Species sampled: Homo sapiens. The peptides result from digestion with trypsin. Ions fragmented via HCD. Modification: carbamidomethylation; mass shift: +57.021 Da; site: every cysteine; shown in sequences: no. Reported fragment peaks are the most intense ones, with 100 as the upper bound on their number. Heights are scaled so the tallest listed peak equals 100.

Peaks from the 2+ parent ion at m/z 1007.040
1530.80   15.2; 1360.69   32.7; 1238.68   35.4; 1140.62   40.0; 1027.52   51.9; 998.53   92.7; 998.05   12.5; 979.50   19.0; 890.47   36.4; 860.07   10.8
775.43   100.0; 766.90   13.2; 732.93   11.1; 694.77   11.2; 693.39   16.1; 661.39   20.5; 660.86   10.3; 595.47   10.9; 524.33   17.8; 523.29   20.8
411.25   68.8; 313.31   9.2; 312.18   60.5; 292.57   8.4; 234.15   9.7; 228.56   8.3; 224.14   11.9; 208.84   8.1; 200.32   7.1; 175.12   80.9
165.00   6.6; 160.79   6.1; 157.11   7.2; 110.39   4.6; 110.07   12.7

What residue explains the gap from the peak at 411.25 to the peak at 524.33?
Difference 113.08, in line with leucine or isoleucine (L/I) (residue mass 113.08).

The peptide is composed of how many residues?
It contains 17 residues.

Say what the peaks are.
y1 +R: 175.12
y2 +H: 312.18
y3 +V: 411.25
y4 +I: 524.33
y5 +H: 661.39
y6 +N: 775.43
y7 +D: 890.47
y8 +H: 1027.52
y9 +L: 1140.62
y11 +GY: 1360.69
y13 +GL: 1530.80
y1-H2O: 157.11
b2-H2O: 224.14
b5-NH3: 523.29
b7-NH3: 693.39
precursor-H2O 2+: 998.05
precursor-NH3 2+: 998.53
imm. H: 110.07

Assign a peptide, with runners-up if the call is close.
QILQGLGYLHDNHIVHR
Est. probability: 99%

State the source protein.
Mitogen-activated protein kinase kinase kinase 6 (MAP3K6, O95382), residues 754 to 770.

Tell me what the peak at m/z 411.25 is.
m/z 411.25 is assigned as y3, that is, the last 3 residues (VHR), charge 1+.